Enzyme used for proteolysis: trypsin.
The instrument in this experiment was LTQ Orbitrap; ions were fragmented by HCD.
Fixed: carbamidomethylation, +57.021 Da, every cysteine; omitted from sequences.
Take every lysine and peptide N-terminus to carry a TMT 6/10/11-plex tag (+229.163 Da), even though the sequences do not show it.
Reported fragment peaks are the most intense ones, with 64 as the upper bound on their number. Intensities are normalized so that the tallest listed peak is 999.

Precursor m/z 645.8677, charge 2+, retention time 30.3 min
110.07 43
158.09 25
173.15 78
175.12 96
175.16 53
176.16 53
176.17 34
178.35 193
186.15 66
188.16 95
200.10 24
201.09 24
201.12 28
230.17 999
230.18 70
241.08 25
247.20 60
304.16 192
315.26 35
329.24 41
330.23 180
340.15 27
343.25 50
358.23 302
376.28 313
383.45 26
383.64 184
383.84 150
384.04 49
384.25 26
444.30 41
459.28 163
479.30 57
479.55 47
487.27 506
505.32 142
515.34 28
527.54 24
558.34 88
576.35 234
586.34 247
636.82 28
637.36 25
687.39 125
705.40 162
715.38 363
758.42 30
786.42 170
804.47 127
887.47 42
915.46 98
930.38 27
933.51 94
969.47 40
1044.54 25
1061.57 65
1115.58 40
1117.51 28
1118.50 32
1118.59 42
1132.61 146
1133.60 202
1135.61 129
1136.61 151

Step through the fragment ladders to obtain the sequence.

The precursor at m/z 645.8677, charge 2+, has a neutral mass of 1289.721 Da.

y series (read from the C-terminus; start 19.018, water plus a proton):
y1 376.28: +357.26 = K(+229.16)
y2 505.32: +129.04 = E
y3 576.35: +71.03 = A
y4 705.40: +129.05 = E
y5 804.47: +99.07 = V
y6 933.51: +129.04 = E
Step from the final y ion to the whole peptide (MH+): 357.22 = Q with the terminal +229.16

b ions: N-terminus first, starting mass one proton (1.007):
b1 358.23: +357.22 = Q with the terminal +229.16
b2 487.27: +129.04 = E
b3 586.34: +99.07 = V
b4 715.38: +129.04 = E
b5 786.42: +71.04 = A
b6 915.46: +129.04 = E
From the final b ion to the full peptide (MH+, water subtracted): 357.26 = K(+229.16)

QEVEAEK matches; calculated mass 1289.723 Da.

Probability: 99%
Annotation:
ion	m/z
internal EA	201.09
cleaved tag	230.17
a1	330.23
b1	358.23
y1	376.28
a2	459.28
b2	487.27
y2	505.32
a3	558.34
y3	576.35
b3	586.34
prec-NH3++	637.36
y4-H2O	687.39
y4	705.40
b4	715.38
a5	758.42
b5	786.42
y5	804.47
a6	887.47
b6	915.46
y6	933.51